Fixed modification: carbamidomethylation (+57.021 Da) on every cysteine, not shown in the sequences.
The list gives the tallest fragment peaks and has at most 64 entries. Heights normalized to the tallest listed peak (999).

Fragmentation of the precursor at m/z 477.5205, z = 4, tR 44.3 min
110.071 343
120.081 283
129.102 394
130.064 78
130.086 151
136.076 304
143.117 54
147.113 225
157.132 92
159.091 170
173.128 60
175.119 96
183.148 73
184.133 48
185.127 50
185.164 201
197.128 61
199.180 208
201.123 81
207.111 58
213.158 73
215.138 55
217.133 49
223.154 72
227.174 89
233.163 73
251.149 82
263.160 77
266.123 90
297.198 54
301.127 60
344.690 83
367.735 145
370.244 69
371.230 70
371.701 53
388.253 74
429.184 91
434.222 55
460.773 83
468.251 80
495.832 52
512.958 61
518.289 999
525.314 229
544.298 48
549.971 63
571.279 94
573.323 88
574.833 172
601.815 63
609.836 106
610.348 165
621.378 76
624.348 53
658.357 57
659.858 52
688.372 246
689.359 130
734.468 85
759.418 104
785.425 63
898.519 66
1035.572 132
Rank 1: HIRTLLWDLAYHQLK - very strong
Precursor error: -2.5 ppm
Intensity explained: 70%
Observed mass: 1906.053 Da
Stretches of unproven order: H1-I2, R3-L5
Annotated peaks:
m/z 110.071: Imm-H
m/z 129.102: y1-18
m/z 130.086: y1-17
m/z 136.076: Imm-Y
m/z 147.113: y1
m/z 157.132: internal LA-28
m/z 159.091: Imm-W
m/z 185.127: internal LA
m/z 197.128: internal TL-18
m/z 199.180: internal LL-28
m/z 215.138: internal TL
m/z 223.154: a2
m/z 227.174: internal LL
m/z 251.149: b2
m/z 263.160: y4^2
m/z 266.123: internal HQ
m/z 301.127: internal YH
m/z 344.690: y5^2
m/z 367.735: b6^2
m/z 370.244: y3-18
m/z 371.230: y3-17
m/z 371.701: y6-17^2
m/z 388.253: y3
m/z 429.184: internal YHQ
m/z 460.773: b7^2
m/z 518.289: b8^2
m/z 525.314: y4
m/z 549.971: b13^3
m/z 574.833: b9^2
m/z 610.348: b10^2
m/z 621.378: b5
m/z 688.372: y5
m/z 734.468: b6
m/z 759.418: y6
m/z 1035.572: b8

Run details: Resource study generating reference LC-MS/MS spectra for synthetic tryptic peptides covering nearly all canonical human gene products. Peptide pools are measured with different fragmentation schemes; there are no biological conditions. The sample: run type: standard. The peptide ions were fragmented by HCD. The sample consists of synthetic peptides.